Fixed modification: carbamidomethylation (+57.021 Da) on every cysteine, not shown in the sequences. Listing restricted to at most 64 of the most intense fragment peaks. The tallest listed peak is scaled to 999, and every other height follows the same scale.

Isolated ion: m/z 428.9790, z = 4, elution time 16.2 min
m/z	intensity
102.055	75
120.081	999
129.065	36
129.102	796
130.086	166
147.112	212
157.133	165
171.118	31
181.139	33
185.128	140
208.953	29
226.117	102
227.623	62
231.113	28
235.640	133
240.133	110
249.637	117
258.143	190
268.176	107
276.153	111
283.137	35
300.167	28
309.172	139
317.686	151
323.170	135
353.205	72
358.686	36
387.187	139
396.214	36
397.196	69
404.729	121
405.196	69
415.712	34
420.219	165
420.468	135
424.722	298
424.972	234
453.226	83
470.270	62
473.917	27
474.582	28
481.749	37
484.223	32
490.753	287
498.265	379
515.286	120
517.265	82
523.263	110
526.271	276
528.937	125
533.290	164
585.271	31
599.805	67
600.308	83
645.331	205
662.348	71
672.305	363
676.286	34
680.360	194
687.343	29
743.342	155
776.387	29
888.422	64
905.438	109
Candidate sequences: {"KRTEFAGDKFKEEK": "99%"}
Modified residues: none; Formula: C76H121N21O24; Error: -1.4 ppm; Cleavages seen: 10 of 13; From protein: Mitochondrial import inner membrane translocase subunit TIM44 (TIMM44, O43615); Organism: Homo sapiens; Measured neutral mass: 1711.887 Da; Order taken from the database: R2-E4, G7-D8
Annotated peaks: 102.055: E immonium, 120.081: F immonium, 129.065: internal-AG, 129.102: y1-H2O, 130.086: y1-NH3, 147.112: y1, 249.637: b4-NH3 2+, 258.143: y2-H2O, 268.176: b2-NH3, 276.153: y2, 323.170: b5-NH3 2+, 358.686: b6-NH3 2+, 387.187: y3-H2O, 396.214: y6-NH3 2+, 404.729: y6 2+, 405.196: y3, 424.722: precursor-NH3 4+, 424.972: precursor-NH3 4+ iso1, 453.226: b8 2+, 481.749: y8-H2O 2+, 490.753: y8 2+, 498.265: b4-NH3, 515.286: b4, 517.265: b9 2+, 526.271: y9 2+, 528.937: y13 3+, 533.290: y4, 599.805: y10 2+, 600.308: y10 2+ iso1, 645.331: b5-NH3, 662.348: y5-H2O, 680.360: y5, 888.422: b8-NH3, 905.438: b8

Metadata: The sample is from Homo sapiens. Experimental condition: extract: whole proteome; method: triplex SILAC (light/medium/heavy), basic reversed-phase fractionation, Q Exactive; silac mix: light lenalidomide 1 uM, medium lenalidomide 10 uM, heavy DMSO; fraction: 12. Proteins were digested with trypsin. Method used for fragmentation: HCD.